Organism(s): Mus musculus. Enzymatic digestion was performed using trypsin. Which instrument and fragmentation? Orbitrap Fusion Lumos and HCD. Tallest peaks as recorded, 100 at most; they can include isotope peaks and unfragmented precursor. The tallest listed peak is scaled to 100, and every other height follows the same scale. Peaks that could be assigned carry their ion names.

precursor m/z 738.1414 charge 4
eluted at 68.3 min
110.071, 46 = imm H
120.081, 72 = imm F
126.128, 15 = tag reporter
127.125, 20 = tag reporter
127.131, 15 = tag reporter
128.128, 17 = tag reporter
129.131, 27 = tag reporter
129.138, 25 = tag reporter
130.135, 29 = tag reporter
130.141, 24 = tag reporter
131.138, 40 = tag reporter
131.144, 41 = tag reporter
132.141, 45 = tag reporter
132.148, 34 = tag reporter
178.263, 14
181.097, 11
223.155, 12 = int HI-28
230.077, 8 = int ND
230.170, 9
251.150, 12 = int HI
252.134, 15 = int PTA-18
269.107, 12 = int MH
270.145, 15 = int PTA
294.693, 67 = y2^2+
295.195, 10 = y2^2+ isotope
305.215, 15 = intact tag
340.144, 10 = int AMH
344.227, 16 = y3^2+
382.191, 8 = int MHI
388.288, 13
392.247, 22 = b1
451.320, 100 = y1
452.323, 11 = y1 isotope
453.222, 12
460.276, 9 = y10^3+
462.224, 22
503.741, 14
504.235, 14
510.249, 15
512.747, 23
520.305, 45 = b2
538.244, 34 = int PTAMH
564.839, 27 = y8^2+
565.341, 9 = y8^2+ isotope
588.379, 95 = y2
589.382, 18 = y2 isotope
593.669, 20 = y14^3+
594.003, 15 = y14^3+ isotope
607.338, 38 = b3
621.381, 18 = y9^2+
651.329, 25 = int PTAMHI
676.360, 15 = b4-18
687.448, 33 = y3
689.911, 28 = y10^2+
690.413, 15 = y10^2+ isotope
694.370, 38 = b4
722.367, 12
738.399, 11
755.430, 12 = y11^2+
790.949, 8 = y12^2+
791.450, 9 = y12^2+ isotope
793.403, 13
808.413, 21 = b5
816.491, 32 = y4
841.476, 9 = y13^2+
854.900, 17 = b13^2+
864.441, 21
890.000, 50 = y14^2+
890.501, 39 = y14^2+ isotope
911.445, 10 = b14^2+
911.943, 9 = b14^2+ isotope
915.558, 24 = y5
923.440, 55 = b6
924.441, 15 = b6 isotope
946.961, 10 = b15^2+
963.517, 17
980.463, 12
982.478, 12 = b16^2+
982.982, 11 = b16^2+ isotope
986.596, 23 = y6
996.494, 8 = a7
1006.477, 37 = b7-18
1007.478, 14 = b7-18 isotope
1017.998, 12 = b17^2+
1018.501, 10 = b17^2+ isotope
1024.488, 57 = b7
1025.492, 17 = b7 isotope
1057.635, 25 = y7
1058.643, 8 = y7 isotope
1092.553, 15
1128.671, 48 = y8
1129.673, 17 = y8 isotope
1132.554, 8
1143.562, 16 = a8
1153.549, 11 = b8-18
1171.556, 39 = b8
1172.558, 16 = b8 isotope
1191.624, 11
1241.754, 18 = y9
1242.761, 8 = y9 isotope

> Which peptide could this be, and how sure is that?
(tmtpro)-SQSSNDTFPTAMHIAAAVEVHK(tmtpro)
How sure: almost certain, 99%

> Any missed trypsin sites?
No missed sites.